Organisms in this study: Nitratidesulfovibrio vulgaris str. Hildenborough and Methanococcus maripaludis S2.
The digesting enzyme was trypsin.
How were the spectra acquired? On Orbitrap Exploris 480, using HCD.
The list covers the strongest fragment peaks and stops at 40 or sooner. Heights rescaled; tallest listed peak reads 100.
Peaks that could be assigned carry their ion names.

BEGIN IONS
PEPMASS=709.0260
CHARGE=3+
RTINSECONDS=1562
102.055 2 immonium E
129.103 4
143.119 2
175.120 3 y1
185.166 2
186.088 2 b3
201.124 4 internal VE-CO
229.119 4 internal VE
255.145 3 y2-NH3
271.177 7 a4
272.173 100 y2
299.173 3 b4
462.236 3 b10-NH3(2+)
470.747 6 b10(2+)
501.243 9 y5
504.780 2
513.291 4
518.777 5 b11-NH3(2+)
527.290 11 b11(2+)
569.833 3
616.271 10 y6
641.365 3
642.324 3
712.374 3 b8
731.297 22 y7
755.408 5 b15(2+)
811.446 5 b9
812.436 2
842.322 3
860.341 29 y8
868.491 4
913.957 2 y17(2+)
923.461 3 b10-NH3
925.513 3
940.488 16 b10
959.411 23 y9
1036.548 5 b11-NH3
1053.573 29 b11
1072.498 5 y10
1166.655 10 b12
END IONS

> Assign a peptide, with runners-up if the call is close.
AGGINGNKVELIVEDDGGDPR
Match confidence: 0.99

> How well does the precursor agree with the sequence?
The computed m/z is 709.0222; the error is therefore +5.4 ppm.